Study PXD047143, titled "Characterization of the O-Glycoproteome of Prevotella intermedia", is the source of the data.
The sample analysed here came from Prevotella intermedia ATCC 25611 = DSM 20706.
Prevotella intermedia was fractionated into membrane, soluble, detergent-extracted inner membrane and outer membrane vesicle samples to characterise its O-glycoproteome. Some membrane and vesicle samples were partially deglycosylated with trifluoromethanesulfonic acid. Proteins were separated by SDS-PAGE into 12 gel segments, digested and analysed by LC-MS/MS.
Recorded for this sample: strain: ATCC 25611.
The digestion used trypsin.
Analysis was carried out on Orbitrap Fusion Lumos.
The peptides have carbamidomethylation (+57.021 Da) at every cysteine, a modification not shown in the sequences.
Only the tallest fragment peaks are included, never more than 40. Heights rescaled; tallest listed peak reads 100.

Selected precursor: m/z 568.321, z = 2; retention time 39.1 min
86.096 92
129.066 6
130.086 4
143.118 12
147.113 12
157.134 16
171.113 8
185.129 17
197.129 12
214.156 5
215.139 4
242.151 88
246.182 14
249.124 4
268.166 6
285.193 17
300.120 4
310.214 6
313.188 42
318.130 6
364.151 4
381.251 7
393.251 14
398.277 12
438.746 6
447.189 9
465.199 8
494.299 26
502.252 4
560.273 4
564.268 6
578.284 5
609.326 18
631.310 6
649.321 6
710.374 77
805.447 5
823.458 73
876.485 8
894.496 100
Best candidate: AGIALTDTFVK
Probability correct: 0.99
Runners-up: none
Calculated mass: 1134.6285 Da; Explained intensity: 91%; Cleavages seen: 9 of 10; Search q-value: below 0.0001; Measured neutral mass: 1134.627 Da; Order not shown by the fragments: A1-G2
Explained peaks:
86.096 92 L/I immonium
129.066 6 b2
130.086 4 y1-NH3
143.118 12 GI-CO internal
147.113 12 y1
157.134 16 IA-CO internal
171.113 8 GI internal
185.129 17 IA internal
197.129 12 LT-H2O internal
214.156 5 a3
215.139 4 LT internal
242.151 88 b3
246.182 14 y2
249.124 4 TF internal
268.166 6 ?
285.193 17 a4
300.120 4 TDT-H2O internal
310.214 6 ?
313.188 42 b4
318.130 6 TDT internal
364.151 4 DTF internal
381.251 7 ?
393.251 14 y3
398.277 12 ?
438.746 6 y8-H2O(2+)
447.189 9 ?
465.199 8 TDTF internal
494.299 26 y4
502.252 4 ?
560.273 4 ?
564.268 6 ?
578.284 5 ?
609.326 18 y5
631.310 6 ?
649.321 6 ?
710.374 77 y6
805.447 5 y7-H2O
823.458 73 y7
876.485 8 y8-H2O
894.496 100 y8